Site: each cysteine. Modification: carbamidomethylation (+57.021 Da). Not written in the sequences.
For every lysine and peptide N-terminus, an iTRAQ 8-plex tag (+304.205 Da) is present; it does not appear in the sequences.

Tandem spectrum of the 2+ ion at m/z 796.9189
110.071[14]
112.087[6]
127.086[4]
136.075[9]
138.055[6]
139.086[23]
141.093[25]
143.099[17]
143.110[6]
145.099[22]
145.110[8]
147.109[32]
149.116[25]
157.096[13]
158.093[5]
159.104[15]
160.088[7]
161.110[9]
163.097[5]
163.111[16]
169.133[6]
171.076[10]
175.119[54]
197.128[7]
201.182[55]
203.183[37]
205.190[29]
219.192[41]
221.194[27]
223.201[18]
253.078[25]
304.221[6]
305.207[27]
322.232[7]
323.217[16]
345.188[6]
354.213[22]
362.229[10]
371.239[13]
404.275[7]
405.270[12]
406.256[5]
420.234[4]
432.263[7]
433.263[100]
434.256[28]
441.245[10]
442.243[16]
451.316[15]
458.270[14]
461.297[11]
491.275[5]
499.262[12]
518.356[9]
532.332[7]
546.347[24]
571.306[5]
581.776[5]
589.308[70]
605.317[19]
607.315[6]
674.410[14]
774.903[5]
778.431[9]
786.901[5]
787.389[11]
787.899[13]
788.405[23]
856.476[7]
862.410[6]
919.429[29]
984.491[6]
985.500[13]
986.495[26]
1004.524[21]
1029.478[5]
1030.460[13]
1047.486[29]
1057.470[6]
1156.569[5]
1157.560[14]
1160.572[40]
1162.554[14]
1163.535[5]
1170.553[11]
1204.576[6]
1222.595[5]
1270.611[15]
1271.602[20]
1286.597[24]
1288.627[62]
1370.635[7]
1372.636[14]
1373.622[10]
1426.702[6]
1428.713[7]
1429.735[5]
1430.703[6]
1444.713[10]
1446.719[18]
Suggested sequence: QIQGGTDMSPVR
Confidence in the match: confident
Modified residues: only the fixed ones; Monoisotopic mass: 1591.8295 Da; Mass error: -3.9 ppm; Matched intensity: 34%; Bonds covered: 8 of 11; Source protein: Apple domain-containing protein (C7M84_021712, A0A3R7PF83); Residues: 93-104; Taxon: Penaeus vannamei; Observed mass: 1591.823 Da; Cleavage: one end was not made by the enzyme
Labelled peaks:
| m/z | ion |
|---|---|
| 112.087 | imm. R-17 |
| 158.093 | y1-17 |
| 175.119 | y1 |
| 354.213 | y3-17 |
| 371.239 | y3 |
| 405.270 | a1 |
| 433.263 | b1 |
| 441.245 | y4-17 |
| 458.270 | y4 |
| 518.356 | a2 |
| 546.347 | b2 |
| 571.306 | y5-18 |
| 589.308 | y5 |
| 674.410 | b3 |
| 787.389 | y7-18 |
| 788.405 | precursor-17^2 |
| 862.410 | y8 |
| 919.429 | y9 |
| 1004.524 | b7 |
| 1029.478 | y10-18 |
| 1030.460 | y10-17 |
| 1047.486 | y10 |
| 1160.572 | y11 |
| 1204.576 | b9-18 |
| 1222.595 | b9 |

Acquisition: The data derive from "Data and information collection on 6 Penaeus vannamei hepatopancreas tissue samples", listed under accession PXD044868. Biological source: Penaeus vannamei. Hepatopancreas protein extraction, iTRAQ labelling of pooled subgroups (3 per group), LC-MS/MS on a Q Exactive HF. Conditions of this sample: material: hepatopancreas; treatment: white spot syndrome virus infection; time: 12 h post infection. Digestion: trypsin. The experiment used Q Exactive HF as its mass spectrometer.